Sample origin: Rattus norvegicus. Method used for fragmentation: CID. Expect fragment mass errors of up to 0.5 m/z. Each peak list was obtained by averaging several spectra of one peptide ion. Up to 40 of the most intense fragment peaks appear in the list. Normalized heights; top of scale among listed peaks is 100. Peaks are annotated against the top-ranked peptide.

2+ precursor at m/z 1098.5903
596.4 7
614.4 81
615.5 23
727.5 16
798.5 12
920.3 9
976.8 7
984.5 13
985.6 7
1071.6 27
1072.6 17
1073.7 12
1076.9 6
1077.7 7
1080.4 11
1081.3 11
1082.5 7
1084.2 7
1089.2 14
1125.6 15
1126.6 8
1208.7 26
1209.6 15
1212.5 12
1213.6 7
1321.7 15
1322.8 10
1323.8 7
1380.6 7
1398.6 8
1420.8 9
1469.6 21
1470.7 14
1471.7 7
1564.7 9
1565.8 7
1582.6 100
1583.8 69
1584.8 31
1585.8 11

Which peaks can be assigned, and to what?
b(14)+: 1582.6
y(6)+: 614.4
y(10)+: 1071.6
y(11)+: 1208.7
y(6)+ isotope: 615.5
b(13)+: 1469.6
y(10)+ isotope: 1072.6
y(7)+: 727.5
b(10)+: 1125.6
y(11)+ isotope: 1209.6
y(12)+: 1321.7
b(13)+ isotope: 1470.7
y(9)+: 984.5
b(11)+: 1212.5
y(8)+: 798.5
y(12)+ isotope: 1322.8
b(14)-H2O+: 1564.7
y(13)+: 1420.8
y(17)++: 920.3
b(12)+: 1398.6
b(10)+ isotope: 1126.6
y(6)-H2O+: 596.4
b(14)-H2O+ isotope: 1565.8
y(18)++: 976.8
b(12)-H2O+: 1380.6
b(11)+ isotope: 1213.6
y(9)+ isotope: 985.6

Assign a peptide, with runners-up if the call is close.
MLISSEDVLHSWAIPSLGLK
Confidence in the match: confident

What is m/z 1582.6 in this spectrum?
The annotation at m/z 1582.6 is b(14)+, which stands for the first 14 residues (MLISSEDVLHSWAI), charge 1+.

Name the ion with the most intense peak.
Peak at m/z 1582.6, assigned b(14)+: the first 14 residues (MLISSEDVLHSWAI), charge 1+.